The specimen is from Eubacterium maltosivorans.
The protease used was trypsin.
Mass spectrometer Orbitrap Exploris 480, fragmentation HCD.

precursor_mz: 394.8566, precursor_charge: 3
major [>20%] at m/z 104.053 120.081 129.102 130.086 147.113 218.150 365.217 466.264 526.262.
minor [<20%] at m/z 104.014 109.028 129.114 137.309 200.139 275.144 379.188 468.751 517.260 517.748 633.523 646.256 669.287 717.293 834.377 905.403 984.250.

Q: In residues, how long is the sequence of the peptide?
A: Peptide length = 10 residues.

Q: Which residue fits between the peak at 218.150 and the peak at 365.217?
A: Difference 147.067, in line with phenylalanine (F) (residue mass 147.068).

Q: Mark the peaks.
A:
* 147.113 = y1+ +K
* 218.150 = y2+ +A
* 365.217 = y3+ +F
* 466.264 = y4+ +T
* 468.751 = y8++
* 526.262 = y9++ +D
* 646.256 = b5+
* 717.293 = b6+ +A
* 129.102 = y1-H2O+
* 130.086 = y1-NH3+
* 200.139 = y2-H2O+
* 517.260 = y9-H2O++
* 517.748 = y9-NH3++
* 104.053 = M immonium
* 120.081 = F immonium
* 129.114 = R immonium

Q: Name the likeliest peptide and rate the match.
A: MDRENATFAK 99%

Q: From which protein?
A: Elongation factor G (fusA, A0A4P9CBN8), residues 136 to 145.